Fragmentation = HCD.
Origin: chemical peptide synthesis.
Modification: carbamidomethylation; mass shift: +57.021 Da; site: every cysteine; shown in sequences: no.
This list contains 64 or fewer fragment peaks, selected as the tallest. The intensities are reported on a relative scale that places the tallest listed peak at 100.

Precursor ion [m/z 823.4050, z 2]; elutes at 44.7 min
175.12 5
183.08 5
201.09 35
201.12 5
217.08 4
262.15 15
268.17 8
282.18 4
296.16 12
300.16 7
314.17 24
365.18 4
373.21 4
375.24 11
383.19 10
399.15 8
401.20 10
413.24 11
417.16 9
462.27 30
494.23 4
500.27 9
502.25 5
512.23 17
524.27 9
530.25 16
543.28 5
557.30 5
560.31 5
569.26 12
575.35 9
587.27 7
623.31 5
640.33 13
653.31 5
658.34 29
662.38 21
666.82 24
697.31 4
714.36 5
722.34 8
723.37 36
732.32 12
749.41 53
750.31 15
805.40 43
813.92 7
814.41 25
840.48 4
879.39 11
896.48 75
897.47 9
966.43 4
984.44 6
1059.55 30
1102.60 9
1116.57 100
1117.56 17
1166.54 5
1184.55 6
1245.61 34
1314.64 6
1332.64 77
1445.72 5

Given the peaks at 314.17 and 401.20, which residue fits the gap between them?
gap=87.03; residue=serine (S); residue mass=87.03

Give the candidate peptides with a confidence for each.
1) EAISEGYFSSLSLSR, 99%

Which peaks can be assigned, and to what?
175.12 is y1 | 183.08 is b2-H2O | 201.09 is b2 | 201.12 is int(IS) | 217.08 is int(SE) | 262.15 is y2 | 296.16 is b3-H2O | 314.17 is b3 | 375.24 is y3 | 383.19 is b4-H2O | 401.20 is b4 | 462.27 is y4 | 502.25 is a5 | 512.23 is b5-H2O | 530.25 is b5 | 569.26 is b6-H2O | 575.35 is y5 | 587.27 is b6 | 623.31 is y11++ | 662.38 is y6 | 666.82 is y12++ | 714.36 is y13-H2O++ | 723.37 is y13++ | 732.32 is b7-H2O | 749.41 is y7 | 814.41 is prec-H2O++ | 879.39 is b8-H2O | 896.48 is y8 | 1059.55 is y9 | 1116.57 is y10 | 1166.54 is b11-H2O | 1184.55 is b11 | 1245.61 is y11 | 1314.64 is y12-H2O | 1332.64 is y12 | 1445.72 is y13

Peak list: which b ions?
b2, b3, b4, b5, b6 and b11.

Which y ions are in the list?
y1, y2, y3, y4, y5, y6, y7, y8, y9, y10, y11, y12 and y13.

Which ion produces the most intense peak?
Ion y10 is the peak at m/z 1116.57: the last 10 residues (GYFSSLSLSR), charge 1+.